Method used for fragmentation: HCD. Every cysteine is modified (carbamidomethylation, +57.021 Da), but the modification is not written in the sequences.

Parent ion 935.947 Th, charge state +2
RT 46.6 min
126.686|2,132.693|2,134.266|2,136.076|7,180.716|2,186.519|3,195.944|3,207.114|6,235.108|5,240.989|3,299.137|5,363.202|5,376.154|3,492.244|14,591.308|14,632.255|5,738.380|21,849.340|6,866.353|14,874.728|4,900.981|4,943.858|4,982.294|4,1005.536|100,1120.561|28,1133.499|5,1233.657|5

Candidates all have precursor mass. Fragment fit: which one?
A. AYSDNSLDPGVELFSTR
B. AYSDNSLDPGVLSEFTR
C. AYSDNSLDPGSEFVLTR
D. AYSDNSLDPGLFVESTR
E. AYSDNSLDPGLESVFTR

D fits best. Matching the b and y ions to the spectrum gives 6 for A, 5 for B, 5 for C, 10 for D and 7 for E.

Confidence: very strong, 99%
Fragment matches:
- imm(Y), 136.076
- a2, 207.114
- b2, 235.108
- y3, 363.202
- y4, 492.244
- y5, 591.308
- y6, 738.380
- b8-NH3, 849.340
- b8, 866.353
- y9, 1005.536
- y10, 1120.561
- b11, 1133.499
- y11, 1233.657